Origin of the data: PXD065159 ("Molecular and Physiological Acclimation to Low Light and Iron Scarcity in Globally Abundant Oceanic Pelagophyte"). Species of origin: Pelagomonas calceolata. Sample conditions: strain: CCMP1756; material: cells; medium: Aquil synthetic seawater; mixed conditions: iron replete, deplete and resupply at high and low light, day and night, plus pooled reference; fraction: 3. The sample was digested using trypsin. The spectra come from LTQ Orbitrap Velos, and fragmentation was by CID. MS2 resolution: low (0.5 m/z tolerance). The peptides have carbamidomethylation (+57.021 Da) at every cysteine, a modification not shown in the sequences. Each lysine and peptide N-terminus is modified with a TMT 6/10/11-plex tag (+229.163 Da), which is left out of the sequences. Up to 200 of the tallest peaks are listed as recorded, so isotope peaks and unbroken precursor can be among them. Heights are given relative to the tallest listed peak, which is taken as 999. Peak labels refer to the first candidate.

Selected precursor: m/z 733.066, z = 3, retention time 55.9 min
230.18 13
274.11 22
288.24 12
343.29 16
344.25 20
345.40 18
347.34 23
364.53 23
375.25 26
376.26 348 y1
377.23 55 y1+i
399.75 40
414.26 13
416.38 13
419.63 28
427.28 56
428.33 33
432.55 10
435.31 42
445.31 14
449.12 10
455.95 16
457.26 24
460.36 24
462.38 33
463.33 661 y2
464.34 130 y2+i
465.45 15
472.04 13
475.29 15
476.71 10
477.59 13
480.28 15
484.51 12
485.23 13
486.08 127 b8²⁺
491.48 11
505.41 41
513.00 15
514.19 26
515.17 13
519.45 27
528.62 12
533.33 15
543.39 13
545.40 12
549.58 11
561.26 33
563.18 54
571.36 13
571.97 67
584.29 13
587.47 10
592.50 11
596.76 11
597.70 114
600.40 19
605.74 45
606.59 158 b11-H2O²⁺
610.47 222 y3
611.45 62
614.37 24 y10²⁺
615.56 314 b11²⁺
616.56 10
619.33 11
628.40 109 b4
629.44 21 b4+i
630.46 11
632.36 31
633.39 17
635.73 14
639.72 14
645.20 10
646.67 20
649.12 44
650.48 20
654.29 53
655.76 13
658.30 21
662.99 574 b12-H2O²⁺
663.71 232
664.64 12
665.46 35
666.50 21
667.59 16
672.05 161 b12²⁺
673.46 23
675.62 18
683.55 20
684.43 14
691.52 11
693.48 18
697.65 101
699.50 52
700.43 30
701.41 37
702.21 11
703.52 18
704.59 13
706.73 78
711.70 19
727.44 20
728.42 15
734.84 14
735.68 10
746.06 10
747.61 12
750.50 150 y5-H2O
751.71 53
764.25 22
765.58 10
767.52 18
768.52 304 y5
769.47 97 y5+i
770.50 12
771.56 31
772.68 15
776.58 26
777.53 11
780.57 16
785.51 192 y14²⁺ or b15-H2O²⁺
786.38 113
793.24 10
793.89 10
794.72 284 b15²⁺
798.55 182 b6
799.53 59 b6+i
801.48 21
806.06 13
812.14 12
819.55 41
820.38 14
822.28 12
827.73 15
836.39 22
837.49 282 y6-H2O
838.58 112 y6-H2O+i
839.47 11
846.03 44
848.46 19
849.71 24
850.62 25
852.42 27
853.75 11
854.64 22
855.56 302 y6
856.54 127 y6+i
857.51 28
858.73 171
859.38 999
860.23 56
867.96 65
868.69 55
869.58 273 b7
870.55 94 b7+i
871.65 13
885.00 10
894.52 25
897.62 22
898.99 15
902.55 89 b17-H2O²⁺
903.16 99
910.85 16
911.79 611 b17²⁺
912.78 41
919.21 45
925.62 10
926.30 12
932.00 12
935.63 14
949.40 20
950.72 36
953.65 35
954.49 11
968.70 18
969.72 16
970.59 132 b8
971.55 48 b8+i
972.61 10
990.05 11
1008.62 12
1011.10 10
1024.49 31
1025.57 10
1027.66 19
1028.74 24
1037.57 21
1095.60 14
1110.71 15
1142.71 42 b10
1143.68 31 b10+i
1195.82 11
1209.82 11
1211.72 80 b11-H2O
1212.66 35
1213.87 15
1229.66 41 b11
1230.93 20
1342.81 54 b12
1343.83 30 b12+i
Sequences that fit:
1) NLGNVAATGDSISGTFSK (confidence 99%)
Chemical formula: C89[13C]8H159N23[15N]2O32
Bonds covered: 11 of 17
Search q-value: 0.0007
Source protein: Uncharacterized protein (PECAL_3P17910, A0A8J2SPL4)
Position in protein: 149-166
Protein's organism: Pelagomonas calceolata